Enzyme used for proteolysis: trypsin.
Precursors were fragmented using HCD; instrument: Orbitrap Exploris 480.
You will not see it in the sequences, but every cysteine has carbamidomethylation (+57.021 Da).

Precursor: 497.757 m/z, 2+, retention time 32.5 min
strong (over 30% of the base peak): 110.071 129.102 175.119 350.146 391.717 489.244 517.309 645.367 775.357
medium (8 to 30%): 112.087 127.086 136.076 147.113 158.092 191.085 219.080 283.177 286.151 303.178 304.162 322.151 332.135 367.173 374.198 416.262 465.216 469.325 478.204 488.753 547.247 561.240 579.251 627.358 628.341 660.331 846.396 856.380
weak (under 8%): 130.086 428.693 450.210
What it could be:
* [-17.0265]-QTHQTIQR	confident, 99%
Monoisotopic mass: 993.4992 Da
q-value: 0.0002
Peaks accounted for: 110.071 (immonium H), 112.087 (immonium R-NH3), 158.092 (y1-NH3), 175.119 (y1), 286.151 (y2-NH3), 303.178 (y2), 322.151 (a3), 332.135 (b3-H2O), 350.146 (b3), 367.173 (internal THQ), 391.717 (y6++), 416.262 (y3), 450.210 (a4), 478.204 (b4), 488.753 (p-H2O++), 489.244 (p-NH3++), 517.309 (y4), 561.240 (b5-H2O), 579.251 (b5), 627.358 (y5-H2O), 628.341 (y5-NH3), 645.367 (y5)